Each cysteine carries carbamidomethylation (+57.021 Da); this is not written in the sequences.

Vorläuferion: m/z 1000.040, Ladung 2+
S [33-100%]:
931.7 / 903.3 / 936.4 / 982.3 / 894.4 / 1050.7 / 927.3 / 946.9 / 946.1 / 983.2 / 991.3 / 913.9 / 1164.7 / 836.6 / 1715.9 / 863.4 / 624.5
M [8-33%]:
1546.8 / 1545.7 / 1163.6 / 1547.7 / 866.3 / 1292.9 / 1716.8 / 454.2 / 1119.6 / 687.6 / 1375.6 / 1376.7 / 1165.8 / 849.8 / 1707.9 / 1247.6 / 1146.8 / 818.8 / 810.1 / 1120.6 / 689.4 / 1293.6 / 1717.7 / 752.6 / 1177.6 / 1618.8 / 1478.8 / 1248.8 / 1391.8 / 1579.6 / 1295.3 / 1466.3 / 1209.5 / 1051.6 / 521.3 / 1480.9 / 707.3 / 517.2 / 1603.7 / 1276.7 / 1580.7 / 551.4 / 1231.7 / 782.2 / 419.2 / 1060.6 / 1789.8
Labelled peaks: y4 454.2; y6 624.5; y7 752.6; y10 1050.7; y11 1163.6; y12 1292.9; y13 1391.8; y14 1478.8; y17 1707.9; y18++ 903.3; y19++ 931.7; b6 521.3; b8 707.3; b9 836.6; b12 1119.6; b13 1247.6; b14 1375.6; b16 1545.7; b18 1715.9; b19++ 927.3; y13-H2O++ 687.6; y16-H2O++ 810.1; b8-H2O 689.4; precursor-H2O++ 991.3; y10 M+1 1051.6; b12 M+1 1120.6; b13 M+1 1248.8; b14 M+1 1376.7; b16 M+1 1546.8; b18 M+1 1716.8
Sequence: HGPAGTSVELGLQQGIGLHK
ID confidence: near certain
Monoisotopic mass: 1998.0647 Da
Intensity explained: 50%
Backbone bonds with an ion: 14 of 19
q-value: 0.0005
Protein's organism: Homo sapiens
Residues whose order the peaks leave open: A4-T6, G11-L12, G15-I16, G17-L18

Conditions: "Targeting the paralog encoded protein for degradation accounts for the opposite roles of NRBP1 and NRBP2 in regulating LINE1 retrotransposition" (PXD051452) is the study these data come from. Biological source: Homo sapiens. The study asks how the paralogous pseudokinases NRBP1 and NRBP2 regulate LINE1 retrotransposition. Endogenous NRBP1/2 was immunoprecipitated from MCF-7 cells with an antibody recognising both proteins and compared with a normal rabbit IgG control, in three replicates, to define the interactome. The sample: strain: MCF-7; material: cells; extract: immunoprecipitate, in-gel trypsin digest. Proteolysis: trypsin. Fragment masses are of low resolution, good to about 0.5 m/z.